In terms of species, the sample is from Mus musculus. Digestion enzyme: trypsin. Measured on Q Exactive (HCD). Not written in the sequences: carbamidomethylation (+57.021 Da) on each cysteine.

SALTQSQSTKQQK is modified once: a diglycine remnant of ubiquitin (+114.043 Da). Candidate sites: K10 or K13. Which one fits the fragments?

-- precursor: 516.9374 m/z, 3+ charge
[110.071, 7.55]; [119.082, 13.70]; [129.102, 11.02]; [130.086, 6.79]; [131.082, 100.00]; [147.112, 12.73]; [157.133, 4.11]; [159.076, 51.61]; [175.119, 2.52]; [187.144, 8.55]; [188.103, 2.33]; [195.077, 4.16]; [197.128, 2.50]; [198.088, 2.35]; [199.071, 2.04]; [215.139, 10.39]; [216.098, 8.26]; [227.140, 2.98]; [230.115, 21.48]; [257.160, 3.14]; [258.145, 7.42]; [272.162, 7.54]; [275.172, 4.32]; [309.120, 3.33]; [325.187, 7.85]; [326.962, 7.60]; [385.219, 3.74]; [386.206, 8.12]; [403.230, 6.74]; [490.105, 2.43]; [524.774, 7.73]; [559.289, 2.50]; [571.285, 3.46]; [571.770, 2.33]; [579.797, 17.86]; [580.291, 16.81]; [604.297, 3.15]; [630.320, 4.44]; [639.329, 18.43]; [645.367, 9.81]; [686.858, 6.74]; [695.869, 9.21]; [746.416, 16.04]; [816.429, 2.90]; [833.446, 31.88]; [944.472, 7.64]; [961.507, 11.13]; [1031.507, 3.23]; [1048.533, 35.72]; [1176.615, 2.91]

Localized to K10: SALTQSQSTK(gg)QQK. Compatible with y1 at 147.112, y2 at 275.172 and y3 at 403.230: K10. Not compatible: K13.

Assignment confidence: near certain, 99%
Fragment matches:
ion	m/z
y1	147.112
y2	275.172
y3	403.230
y4	645.367
y5	746.416
y6	833.446
y7	961.507
y8	1048.533
y8++	524.774
y9	1176.615
y10++	639.329
y11++	695.869
b2	159.076
b3	272.162
y1-H2O	129.102
y1-NH3	130.086
y2-H2O	257.160
y2-NH3	258.145
y3-H2O	385.219
y3-NH3	386.206
y6-NH3	816.429
y7-NH3	944.472
y8-NH3	1031.507
y9-H2O++	579.797
y9-NH3++	580.291
y10-H2O++	630.320
y11-H2O++	686.858
a2	131.082
LT-CO internal	187.144
QS-CO internal	188.103
LT-H2O internal	197.128
QS-H2O internal	198.088
LT internal	215.139
QS internal	216.098
TQ internal	230.115